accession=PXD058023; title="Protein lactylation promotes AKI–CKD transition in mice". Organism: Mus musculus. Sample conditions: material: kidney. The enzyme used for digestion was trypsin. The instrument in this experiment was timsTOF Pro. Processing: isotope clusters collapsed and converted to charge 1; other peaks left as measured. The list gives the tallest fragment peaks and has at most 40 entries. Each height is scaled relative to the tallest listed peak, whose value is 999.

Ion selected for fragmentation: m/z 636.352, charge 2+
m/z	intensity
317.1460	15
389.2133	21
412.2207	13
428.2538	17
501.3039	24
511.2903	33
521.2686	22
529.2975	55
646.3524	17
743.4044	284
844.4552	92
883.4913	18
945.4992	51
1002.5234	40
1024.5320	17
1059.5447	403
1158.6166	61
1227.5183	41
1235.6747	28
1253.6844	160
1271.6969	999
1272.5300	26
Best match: LVGGTTPGK[Lactyl]GGQK
Posterior probability: 0.90
Modified residues: lactylation on K9
Elemental formula: C54H94N16O19
Backbone bonds with an ion: 8 of 12
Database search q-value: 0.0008
Taxon: Mus musculus
Residues the ladder does not order: G8-K9, G10-K13
Ions assigned: internal GGTT = 317.1460 | y4 = 389.2133 | internal PGK[Lactyl]G = 412.2207 | b5 = 428.2538 | a6 = 501.3039 | b6-18 = 511.2903 | y11-18(2+) = 521.2686 | b6 = 529.2975 | y6 = 646.3524 | y7 = 743.4044 | y8 = 844.4552 | b9 = 883.4913 | y9 = 945.4992 | y10 = 1002.5234 | y11 = 1059.5447 | y12 = 1158.6166 | precursor = 1271.6969